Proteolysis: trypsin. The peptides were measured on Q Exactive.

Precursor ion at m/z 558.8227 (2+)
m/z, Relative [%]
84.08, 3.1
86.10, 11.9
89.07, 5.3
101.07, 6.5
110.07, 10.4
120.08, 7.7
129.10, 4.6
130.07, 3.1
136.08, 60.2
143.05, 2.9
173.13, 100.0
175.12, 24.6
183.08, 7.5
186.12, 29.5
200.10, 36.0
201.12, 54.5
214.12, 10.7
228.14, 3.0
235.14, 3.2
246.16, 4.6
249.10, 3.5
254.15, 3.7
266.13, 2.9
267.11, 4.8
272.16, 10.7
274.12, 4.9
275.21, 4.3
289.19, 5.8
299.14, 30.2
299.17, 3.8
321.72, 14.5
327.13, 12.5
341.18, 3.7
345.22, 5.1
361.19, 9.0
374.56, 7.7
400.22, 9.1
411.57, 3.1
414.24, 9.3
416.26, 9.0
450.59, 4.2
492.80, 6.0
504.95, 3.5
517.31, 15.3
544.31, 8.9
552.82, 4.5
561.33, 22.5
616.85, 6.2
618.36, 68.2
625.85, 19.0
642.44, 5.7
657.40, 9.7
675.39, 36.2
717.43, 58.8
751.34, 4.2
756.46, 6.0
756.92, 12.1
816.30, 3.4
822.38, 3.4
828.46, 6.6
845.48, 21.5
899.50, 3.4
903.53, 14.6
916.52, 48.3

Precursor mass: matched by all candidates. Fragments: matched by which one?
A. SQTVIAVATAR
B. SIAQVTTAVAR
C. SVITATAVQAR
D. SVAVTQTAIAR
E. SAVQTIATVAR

B

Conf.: 0.99
Fragment annotation:
imm. L/I 86.10
imm. Q 101.07
a2 173.13
y1 175.12
int(AQ) 200.10
b2 201.12
int(QV) 228.14
y2 246.16
b3-H2O 254.15
b3 272.16
int(AQV) 299.17
y3 345.22
b4 400.22
y8-H2O++ 414.24
y4 416.26
y5 517.31
y6 618.36
y7 717.43
y8-NH3 828.46
y8 845.48
y9-NH3 899.50
y9 916.52
Likely interfering peptide: NVFVIGPDKK/2 at m/z 558.82, with b2 214.12, y2 275.21, b3 361.19, y5 544.31, y7 756.46, y8 903.53